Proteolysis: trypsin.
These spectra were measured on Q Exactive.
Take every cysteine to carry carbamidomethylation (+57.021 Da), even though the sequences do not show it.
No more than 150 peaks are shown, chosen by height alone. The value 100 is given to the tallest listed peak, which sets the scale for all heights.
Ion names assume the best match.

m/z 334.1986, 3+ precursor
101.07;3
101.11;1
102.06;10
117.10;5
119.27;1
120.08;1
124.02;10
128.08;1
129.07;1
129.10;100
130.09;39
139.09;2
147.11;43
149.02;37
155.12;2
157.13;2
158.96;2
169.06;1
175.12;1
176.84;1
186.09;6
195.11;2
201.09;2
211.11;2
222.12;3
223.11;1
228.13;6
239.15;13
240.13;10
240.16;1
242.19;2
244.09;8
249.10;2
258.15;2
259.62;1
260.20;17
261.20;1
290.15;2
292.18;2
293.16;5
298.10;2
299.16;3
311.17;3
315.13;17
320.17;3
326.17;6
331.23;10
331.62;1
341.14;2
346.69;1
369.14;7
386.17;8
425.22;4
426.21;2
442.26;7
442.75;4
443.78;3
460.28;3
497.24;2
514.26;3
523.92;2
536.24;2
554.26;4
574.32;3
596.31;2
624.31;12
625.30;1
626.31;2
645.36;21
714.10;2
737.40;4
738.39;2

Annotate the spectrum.
147.11 is y1, 260.20 is y2, 331.23 is y3, 460.28 is y4, 574.32 is y5, 645.36 is y6, 228.13 is b2, 129.10 is y1-H2O, 130.09 is y1-NH3, 242.19 is y2-H2O, 442.26 is y8-H2O 2+, 442.75 is y8-NH3 2+, 211.11 is b2-NH3, 315.13 is internal-ANE, 386.17 is internal-ANEA, 101.07 is Q immonium, 101.11 is K immonium, 102.06 is E immonium, 261.20 is y2 M+1

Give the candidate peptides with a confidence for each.
VQKANEALK (99%)

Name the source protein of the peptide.
Lipoprotein (TPHV1_70014, A0A0B7H2G2, Treponema phagedenis), residues 78 to 86.